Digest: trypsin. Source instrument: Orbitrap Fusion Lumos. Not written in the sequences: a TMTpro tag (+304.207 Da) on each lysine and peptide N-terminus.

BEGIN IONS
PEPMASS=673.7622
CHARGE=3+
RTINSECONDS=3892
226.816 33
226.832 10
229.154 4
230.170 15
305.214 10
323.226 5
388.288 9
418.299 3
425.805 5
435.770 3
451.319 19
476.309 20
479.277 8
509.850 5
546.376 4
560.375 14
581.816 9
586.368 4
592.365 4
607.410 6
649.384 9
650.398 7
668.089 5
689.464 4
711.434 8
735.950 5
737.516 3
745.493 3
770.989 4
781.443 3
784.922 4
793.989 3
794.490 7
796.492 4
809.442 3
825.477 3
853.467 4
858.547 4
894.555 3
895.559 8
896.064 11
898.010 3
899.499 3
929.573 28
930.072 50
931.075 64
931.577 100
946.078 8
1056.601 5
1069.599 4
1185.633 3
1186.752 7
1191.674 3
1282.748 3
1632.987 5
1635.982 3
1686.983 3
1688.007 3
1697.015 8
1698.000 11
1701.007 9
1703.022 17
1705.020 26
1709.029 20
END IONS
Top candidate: KIIGEQLGVK + a sodium ion in place of a proton (+21.982 Da) (site open)
Confidence: toss-up, 40%
Not ruled out: another sequence or form [toss-up, 60%]
Measured neutral mass: 2018.265 Da
What each peak is: whole tag = 305.214 | b2++ = 425.805 | y1 = 451.319 | b5++ = 586.368 | y3 = 607.410 | b6++ = 650.398 | parent-NH3+++ = 668.089 | b1 = 737.516 | y7 = 1056.601